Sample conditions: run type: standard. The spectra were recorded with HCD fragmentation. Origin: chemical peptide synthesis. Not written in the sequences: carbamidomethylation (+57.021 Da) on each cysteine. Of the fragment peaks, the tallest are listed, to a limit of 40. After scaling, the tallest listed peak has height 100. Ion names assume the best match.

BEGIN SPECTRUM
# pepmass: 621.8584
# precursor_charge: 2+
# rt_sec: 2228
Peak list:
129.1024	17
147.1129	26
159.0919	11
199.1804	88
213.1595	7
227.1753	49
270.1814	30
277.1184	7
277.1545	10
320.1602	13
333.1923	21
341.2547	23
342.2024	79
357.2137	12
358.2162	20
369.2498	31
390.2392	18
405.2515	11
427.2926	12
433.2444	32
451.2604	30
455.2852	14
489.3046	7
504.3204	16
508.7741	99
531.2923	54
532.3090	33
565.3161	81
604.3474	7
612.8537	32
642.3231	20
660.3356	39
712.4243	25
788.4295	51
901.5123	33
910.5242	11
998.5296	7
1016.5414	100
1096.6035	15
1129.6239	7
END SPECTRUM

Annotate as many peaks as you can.
y1	147.1129
y2	333.1923
y4	531.2923
y5	660.3356
y6	788.4295
y7	901.5123
y7++	451.2604
y8	1016.5414
y8++	508.7741
y9	1129.6239
y9++	565.3161
b2	227.1753
b3	342.2024
b4	455.2852
b6	712.4243
b8	910.5242
b9	1096.6035
y1-H2O	129.1024
y5-H2O	642.3231
y8-H2O	998.5296
a2	199.1804
a4	427.2926
precursor-H2O++	612.8537
int. DLK	357.2137
Imm-W	159.0919

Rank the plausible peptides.
LLDLKEPTWK 0.99

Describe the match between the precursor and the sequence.
Theoretical m/z 621.8583; mass error +0.2 ppm.